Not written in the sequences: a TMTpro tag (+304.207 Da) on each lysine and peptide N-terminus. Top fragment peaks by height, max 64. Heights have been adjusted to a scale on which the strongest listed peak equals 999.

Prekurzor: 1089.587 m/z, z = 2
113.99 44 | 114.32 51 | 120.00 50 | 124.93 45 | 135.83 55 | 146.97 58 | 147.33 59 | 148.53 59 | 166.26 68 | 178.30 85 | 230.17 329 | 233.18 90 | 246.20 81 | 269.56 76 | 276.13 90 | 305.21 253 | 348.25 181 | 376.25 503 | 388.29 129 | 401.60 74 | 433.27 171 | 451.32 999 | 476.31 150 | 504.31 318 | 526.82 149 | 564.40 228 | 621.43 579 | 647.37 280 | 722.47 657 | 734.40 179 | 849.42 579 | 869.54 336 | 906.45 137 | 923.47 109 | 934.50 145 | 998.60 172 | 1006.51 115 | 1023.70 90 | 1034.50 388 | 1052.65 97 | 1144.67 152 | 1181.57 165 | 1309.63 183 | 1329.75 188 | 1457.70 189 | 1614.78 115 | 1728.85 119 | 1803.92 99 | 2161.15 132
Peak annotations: y1 +K (451.32), y2 +I (564.40), y3 +G (621.43), y4 +T (722.47), y5 +F (869.54), y7 +FQ (1144.67), y9 +GQ (1329.75), b1 +A (376.25), b2 +G (433.27), b3 +A (504.31), b4 +E[+14.0157] (647.37), b5 +S (734.40), b6 +D (849.42), b7 +G (906.45), b8 +Q (1034.50), b9 +F (1181.57), b10 +Q (1309.63), b13 +FTG (1614.78), a1 (348.25), a3 (476.31), a8 (1006.51), internal QF (276.13), intact tag (305.21)
Interpretation: AGAE[+14.0157]SDGQFQFTGIK - high
Molecular formula: C85[13C]14H154N20[15N]4O30
Monoisotopic mass: 2177.1614 Da
Explained intensity: 72%
Bond coverage: 14 of 14
Protein match: ATP synthase F(0) complex subunit k, mitochondrial (Atp5mk, Q78IK2)
Position in protein: 2-16
Taxon: Mus musculus
Observed mass: 2177.159 Da
Order not shown by the fragments: none

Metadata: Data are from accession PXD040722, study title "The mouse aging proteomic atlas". organism=Mus musculus. Sample conditions: strain: C57BL/6J; genotype: wild type; mixed in run: ages 6, 15, 24 and 30 months. Proteins were cut into peptides with trypsin. Tandem mass spectra were obtained on Orbitrap Fusion Lumos.